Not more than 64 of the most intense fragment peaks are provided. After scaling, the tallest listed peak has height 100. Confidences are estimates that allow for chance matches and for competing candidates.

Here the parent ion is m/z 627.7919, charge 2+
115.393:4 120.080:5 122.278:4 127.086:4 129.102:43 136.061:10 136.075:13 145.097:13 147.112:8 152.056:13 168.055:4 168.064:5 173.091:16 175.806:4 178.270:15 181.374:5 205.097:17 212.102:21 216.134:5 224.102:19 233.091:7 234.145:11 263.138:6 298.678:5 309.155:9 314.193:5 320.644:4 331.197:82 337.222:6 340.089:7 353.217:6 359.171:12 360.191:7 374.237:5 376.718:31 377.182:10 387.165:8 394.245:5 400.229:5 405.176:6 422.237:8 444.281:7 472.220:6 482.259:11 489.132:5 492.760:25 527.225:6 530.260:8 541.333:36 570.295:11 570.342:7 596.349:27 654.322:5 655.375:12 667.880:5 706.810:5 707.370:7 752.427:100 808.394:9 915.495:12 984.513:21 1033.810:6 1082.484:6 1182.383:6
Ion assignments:
- 147.11: y1
- 234.15: y2
- 331.20: y3
- 444.28: y4
- 541.33: y5
- 655.38: y6
- 752.43: y7
- 376.72: y7^2+
- 915.50: y8
- 1082.48: y9
- 173.09: b2
- 340.09: b3
- 129.10: y1-H2O
- 216.13: y2-H2O
- 984.51: y9-H3PO4
- 492.76: y9-H3PO4^2+
- 405.18: b4-H3PO4
- 145.10: a2
- 212.10: int(PN)
- 309.16: int(PNP)
- 422.24: int(PNPL)
- 472.22: int(YPNP)
- 136.08: Imm-Y
Interpretation: ATS[Phospho]YPNPLPSK, near certain, 99%
Monoisotopic mass: 1253.5693 Da
Order not shown by the fragments: A1-T2

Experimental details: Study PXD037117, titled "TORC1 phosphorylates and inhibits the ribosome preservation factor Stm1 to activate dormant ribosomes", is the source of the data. The study's record names Saccharomyces cerevisiae and Homo sapiens. Conditions of this sample: extract: phosphopeptides (Fe(III)-IMAC enrichment). Spectra were acquired on Orbitrap Fusion Lumos.